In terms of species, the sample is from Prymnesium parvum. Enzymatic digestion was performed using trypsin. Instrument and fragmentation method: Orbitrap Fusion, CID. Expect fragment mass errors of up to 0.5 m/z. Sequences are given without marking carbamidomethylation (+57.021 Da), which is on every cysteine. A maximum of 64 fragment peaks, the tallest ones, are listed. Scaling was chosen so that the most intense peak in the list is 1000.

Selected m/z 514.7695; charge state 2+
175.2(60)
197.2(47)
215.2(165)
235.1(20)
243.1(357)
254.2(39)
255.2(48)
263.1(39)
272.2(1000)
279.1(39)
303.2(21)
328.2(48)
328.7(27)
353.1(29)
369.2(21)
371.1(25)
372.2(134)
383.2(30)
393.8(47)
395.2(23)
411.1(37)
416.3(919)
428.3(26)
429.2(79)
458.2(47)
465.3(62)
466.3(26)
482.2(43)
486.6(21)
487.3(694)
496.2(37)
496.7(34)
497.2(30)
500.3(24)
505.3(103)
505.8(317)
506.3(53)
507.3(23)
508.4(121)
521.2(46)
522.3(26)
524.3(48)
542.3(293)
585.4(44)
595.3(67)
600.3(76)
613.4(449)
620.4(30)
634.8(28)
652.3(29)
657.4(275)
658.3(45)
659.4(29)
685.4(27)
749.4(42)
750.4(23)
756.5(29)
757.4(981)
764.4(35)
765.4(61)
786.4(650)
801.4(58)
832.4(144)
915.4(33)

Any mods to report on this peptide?
The answer is no.

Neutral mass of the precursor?
Subtract 1.00728 from the m/z and multiply the result by 2: 1027.524 Da.

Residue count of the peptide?
The peptide is 10 residues long.

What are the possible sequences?
IEEGLAPSGR [0.99]

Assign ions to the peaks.
416.3 y4+, 487.3 y5+, 786.4 y8+, 613.4 b6+, 243.1 b2+, 505.8 p-H2O++, 542.3 b5+, 657.4 y7+, 215.2 a2+ or y2-NH3+, 372.2 b3+, 429.2 b4+, 600.3 y6+, 595.3 b6-H2O+, 175.2 y1+, 524.3 b5-H2O+, 658.3 y7+ 13C, 585.4 a6+, 411.1 b4-H2O+, 915.4 y9+

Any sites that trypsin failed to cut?
No missed sites.

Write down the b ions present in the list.
b2, b3, b4, b5 and b6.

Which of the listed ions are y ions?
y1, y4, y5, y6, y7, y8 and y9.